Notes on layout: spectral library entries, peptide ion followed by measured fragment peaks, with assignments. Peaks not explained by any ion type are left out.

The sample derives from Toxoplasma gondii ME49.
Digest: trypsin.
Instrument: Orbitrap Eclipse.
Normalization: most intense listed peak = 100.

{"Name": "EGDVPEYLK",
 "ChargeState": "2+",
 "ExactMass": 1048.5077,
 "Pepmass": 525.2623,
 "ions": [[84.044, 5.81, "Imm-E-H2O"], [84.081, 4.44, "Imm-K-NH3"], [86.096, 30.22, "Imm-L/I"], [88.039, 3.99, "Imm-D"], [102.054, 7.32, "a1"], [129.101, 5.85, "y1-H2O"], [130.086, 3.11, "y1-NH3"], [136.075, 6.46, "Imm-Y"], [147.112, 9.44, "y1"], [169.060, 8.56, "b2-H2O"], [199.107, 2.21, "internal-PE-CO"], [227.102, 18.77, "internal-PE"], [260.197, 5.69, "y2"], [284.088, 18.38, "b3-H2O"], [302.099, 7.09, "b3"], [325.181, 17.68, "y5^2+"], [390.165, 27.86, "internal-PEY"], [423.261, 16.27, "y3"], [503.251, 8.16, "internal-PEYL"], [534.290, 4.50, "y4-H2O"], [552.303, 8.15, "y4"], [631.346, 2.74, "y5-H2O"], [649.355, 100.00, "y5"], [748.422, 5.42, "y6"], [863.459, 3.81, "y7"], [920.476, 3.74, "y8"]]}
Confidence in the match: firm, 99%

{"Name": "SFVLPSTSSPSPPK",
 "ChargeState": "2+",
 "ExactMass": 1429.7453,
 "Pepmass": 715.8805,
 "ions": [[120.081, 7.09, "Imm-F"], [129.102, 4.61, "y1-H2O"], [130.085, 2.10, "y1-NH3"], [147.113, 1.74, "y1"], [157.098, 1.06, "internal-PS-CO"], [185.093, 1.68, "internal-PS"], [185.165, 3.08, "internal-VL-CO"], [207.113, 15.14, "a2"], [213.160, 1.57, "internal-VL"], [235.108, 37.06, "b2"], [323.207, 1.22, "y3-H2O"], [334.176, 37.79, "b3"], [341.218, 12.71, "y3"], [447.262, 2.21, "b4"], [492.754, 15.55, "y10^2+"], [525.304, 7.65, "y5"], [549.293, 5.25, "y11^2+"], [612.330, 1.61, "y6"], [699.373, 2.69, "y7"], [800.414, 4.68, "y8"], [887.442, 8.84, "y9"], [966.483, 5.78, "y10-H2O"], [984.498, 100.00, "y10"], [1097.578, 12.60, "y11"], [1196.652, 4.86, "y12"]]}
Confidence in the match: firm, 99%

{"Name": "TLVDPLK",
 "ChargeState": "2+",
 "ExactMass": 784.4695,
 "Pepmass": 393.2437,
 "ions": [[72.081, 9.22, "Imm-V"], [74.060, 10.19, "a1"], [84.081, 9.97, "Imm-K-NH3"], [86.096, 74.22, "Imm-L/I"], [88.039, 1.95, "Imm-D"], [129.102, 13.16, "y1-H2O"], [130.086, 10.81, "y1-NH3"], [147.113, 26.10, "y1"], [183.149, 17.42, "internal-PL-CO"], [185.092, 1.17, "internal-DP-CO"], [185.165, 3.63, "internal-LV-CO"], [187.144, 100.00, "a2"], [197.129, 3.71, "b2-H2O"], [211.144, 11.56, "internal-PL"], [213.087, 2.89, "internal-DP"], [213.160, 1.68, "internal-LV"], [215.103, 1.66, "internal-VD"], [215.139, 17.19, "b2"], [242.187, 1.91, "y2-H2O"], [260.197, 11.07, "y2"], [312.156, 6.94, "internal-VDP"], [326.171, 5.44, "internal-DPL"], [328.188, 2.42, "internal-LVD"], [339.239, 2.79, "y3-H2O"], [342.718, 2.58, "y6^2+"], [357.250, 67.53, "y3"], [425.240, 3.69, "internal-LVDP"], [454.265, 1.72, "y4-H2O"], [455.249, 1.20, "y4-NH3"], [472.277, 10.11, "y4"], [571.346, 20.10, "y5"], [684.428, 6.51, "y6"]]}
Confidence in the match: firm, 99%

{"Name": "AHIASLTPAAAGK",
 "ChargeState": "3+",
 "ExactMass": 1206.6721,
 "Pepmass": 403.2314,
 "ions": [[86.096, 100.00, "Imm-L/I"], [110.071, 83.88, "Imm-H"], [129.102, 64.33, "y1-H2O"], [130.086, 22.09, "y1-NH3"], [147.113, 33.39, "y1"], [181.108, 15.80, "a2"], [204.134, 36.09, "y2"], [209.103, 96.99, "b2"], [240.135, 52.38, "internal-PAA"], [257.162, 9.57, "y3-H2O"], [257.653, 40.89, "y6^2+"], [275.171, 34.55, "y3"], [304.175, 13.14, "b3-H2O"], [311.172, 25.65, "internal-PAAA"], [322.188, 64.47, "b3"], [346.209, 38.19, "y4"], [393.227, 16.85, "b4"], [417.247, 51.44, "y5"], [462.247, 36.16, "b5-H2O"], [480.257, 30.22, "b5"], [514.298, 62.54, "y6"], [575.330, 19.32, "b6-H2O"], [593.345, 12.75, "b6"]]}
Confidence in the match: firm, 99%